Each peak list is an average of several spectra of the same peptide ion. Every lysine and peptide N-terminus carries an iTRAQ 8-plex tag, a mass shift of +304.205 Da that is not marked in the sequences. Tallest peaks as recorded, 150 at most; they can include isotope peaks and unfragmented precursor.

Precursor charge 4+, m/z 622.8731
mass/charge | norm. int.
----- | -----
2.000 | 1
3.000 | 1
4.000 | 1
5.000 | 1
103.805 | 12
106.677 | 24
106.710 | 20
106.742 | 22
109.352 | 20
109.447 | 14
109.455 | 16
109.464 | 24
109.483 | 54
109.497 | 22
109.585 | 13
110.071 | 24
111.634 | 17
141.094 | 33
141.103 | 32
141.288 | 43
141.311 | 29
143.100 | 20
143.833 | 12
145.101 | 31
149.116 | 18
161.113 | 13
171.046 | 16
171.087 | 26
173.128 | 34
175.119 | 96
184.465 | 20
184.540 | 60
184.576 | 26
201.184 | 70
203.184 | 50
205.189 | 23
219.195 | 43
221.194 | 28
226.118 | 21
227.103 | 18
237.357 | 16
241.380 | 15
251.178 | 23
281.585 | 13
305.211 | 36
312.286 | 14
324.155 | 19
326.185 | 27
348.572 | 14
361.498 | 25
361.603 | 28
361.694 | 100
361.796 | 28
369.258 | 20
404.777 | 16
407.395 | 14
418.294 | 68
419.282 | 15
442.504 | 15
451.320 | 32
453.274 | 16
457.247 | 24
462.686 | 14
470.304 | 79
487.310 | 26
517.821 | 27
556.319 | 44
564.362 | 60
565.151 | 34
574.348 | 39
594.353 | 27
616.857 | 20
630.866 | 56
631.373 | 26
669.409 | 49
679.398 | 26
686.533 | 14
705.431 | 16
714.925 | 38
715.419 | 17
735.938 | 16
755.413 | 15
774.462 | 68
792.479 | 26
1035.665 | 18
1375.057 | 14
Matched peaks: 175.12 y(1); 305.21 intact tag; 418.29 b(1); 453.27 y(4)-NH3; 470.30 y(4); 487.31 b(2)-H2O; 564.36 y(7)++; 574.35 b(3)-H2O; 705.43 b(4); 735.94 y(10)++; 774.46 b(5)-H2O; 792.48 b(5)
Possible identities:
* ISSLSILDNNPQKPVVR | probable
Modified residues: only the fixed ones
Chemical formula: C96[13C]14H190N30[15N]2O32
Calculated monoisotopic mass: 2487.4634 Da
Explained intensity: 23%
Protein's organism: Arabidopsis thaliana
Stretches of unproven order: S2-L4, D8-N10, P11-K13, P14-V16

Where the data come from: The sample was obtained from Arabidopsis thaliana. Precursors were fragmented using HCD.